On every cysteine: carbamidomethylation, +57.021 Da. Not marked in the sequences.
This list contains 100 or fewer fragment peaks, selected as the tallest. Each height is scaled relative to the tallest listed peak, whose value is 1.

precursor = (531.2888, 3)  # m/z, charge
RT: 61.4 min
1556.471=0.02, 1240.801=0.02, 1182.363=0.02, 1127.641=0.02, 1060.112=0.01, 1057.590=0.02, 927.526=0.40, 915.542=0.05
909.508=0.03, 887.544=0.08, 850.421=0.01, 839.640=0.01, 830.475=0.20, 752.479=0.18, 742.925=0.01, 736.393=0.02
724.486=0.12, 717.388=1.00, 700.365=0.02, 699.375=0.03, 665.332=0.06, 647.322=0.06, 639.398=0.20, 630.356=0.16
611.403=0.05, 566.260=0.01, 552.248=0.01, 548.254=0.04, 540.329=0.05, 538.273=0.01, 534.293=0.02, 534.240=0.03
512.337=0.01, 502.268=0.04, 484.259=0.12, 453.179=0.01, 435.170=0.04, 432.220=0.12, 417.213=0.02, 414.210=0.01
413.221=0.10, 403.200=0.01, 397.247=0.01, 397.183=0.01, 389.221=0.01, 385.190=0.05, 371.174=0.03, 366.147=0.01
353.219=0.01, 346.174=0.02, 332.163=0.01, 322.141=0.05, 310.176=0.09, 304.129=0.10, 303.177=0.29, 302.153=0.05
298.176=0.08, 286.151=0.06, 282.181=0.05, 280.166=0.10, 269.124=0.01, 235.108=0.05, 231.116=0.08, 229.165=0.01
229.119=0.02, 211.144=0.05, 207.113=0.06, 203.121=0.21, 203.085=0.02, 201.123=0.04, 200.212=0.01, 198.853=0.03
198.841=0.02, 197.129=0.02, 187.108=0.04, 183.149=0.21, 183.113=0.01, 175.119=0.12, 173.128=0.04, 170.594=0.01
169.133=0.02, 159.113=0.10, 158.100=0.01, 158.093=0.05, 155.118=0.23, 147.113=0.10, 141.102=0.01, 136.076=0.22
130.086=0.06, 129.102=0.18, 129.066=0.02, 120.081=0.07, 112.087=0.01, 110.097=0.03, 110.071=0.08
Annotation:
m/z 175.119: y1 +R
m/z 303.177: y2 +Q
m/z 432.220: y3 +E
m/z 630.356: y5 +VV
m/z 717.388: y6 +S
m/z 830.475: y7 +I
m/z 927.526: y8 +P
m/z 1127.641: y10 +SL
m/z 231.116: b2 +VM
m/z 302.153: b3 +A
m/z 552.248: b5 +YS
m/z 665.332: b6 +L
m/z 158.093: y1-NH3
m/z 286.151: y2-NH3
m/z 414.210: y3-H2O
m/z 699.375: y6-H2O
m/z 700.365: y6-NH3
m/z 909.508: y8-H2O
m/z 534.240: b5-H2O
m/z 647.322: b6-H2O
m/z 203.121: a2
m/z 159.113: int(SV-CO)
m/z 173.128: int(SL-CO)
m/z 183.113: int(SL-H2O)
m/z 183.149: int(LP-CO)
m/z 187.108: int(SV)
m/z 201.123: int(SL)
m/z 203.085: int(MA)
m/z 207.113: int(AY-CO)
m/z 211.144: int(LP)
m/z 229.119: int(VE)
m/z 235.108: int(AY)
m/z 280.166: int(SLP-H2O)
m/z 298.176: int(SLP)
m/z 304.129: int(AYS-H2O)
m/z 322.141: int(AYS)
m/z 366.147: int(MAY)
m/z 397.247: int(PISV)
m/z 453.179: int(MAYS)
m/z 112.087: immonium R-NH3
m/z 136.076: immonium Y
Proposed sequence: VMAYSLPISVVEQR
How sure: confident
Modifications: none; Formula: C71H118N18O21S; Precursor mass error: +0.4 ppm; Explained intensity: 63%; Order taken from the database: V1-M2

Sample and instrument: organism=Schistosoma mansoni. The sample: material: esophageal fragment; time: adult, 45 days after mouse infection. Digested with trypsin.